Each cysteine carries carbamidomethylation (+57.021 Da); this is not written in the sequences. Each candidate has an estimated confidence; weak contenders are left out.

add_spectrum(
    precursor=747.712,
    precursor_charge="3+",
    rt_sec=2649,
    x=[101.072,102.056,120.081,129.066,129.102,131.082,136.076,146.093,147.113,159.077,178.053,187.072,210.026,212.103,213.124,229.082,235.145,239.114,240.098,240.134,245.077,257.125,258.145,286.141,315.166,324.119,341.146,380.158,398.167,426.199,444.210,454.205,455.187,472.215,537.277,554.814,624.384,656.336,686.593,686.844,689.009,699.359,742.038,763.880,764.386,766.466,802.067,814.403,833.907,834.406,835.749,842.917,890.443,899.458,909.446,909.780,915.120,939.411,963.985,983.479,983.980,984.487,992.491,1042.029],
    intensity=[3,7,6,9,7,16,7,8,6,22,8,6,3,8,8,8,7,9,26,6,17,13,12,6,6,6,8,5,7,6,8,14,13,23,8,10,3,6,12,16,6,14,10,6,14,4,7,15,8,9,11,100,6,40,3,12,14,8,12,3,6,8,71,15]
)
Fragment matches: 842.92 [y16^2] | 992.49 [y19^2] | 899.46 [y17^2] | 159.08 [b2] | 131.08 [a2] | 814.40 [y15^2] | 1042.03 [y20^2] | 699.36 [y13^2] | 963.99 [y18^2] | 258.15 [b3] | 742.04 [precursor-NH3^3] | 554.81 [y10^2] | 834.41 [y16-NH3^2] | 444.21 [b5] | 984.49 [y19-NH3^2+i] | 833.91 [y16-H2O^2] | 102.06 [E immonium] | 286.14 [VGE internal] | 763.88 [y14^2] | 187.07 [GE internal] | 426.20 [b5-H2O] | 315.17 [b4] | 240.13 [b3-H2O] | 890.44 [y17-H2O^2] | 983.98 [y19-NH3^2] | 766.47 [y7] | 983.48 [y19-H2O^2]
Proposed sequence: SAVGELGTESSDNLDRAPLGPR - strong, 90%
PTMs: none | Theoretical neutral mass: 2240.1033 Da | Matched intensity: 55% | Cleavages seen: 10 of 21 | Measured neutral mass: 2240.114 Da

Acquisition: Sample source (organism): Homo sapiens. Sample conditions: strain: U2OS; material: cells; method: Q Exactive HF; fraction: F2. Peptides were generated by digestion with trypsin. Fragmentation = HCD.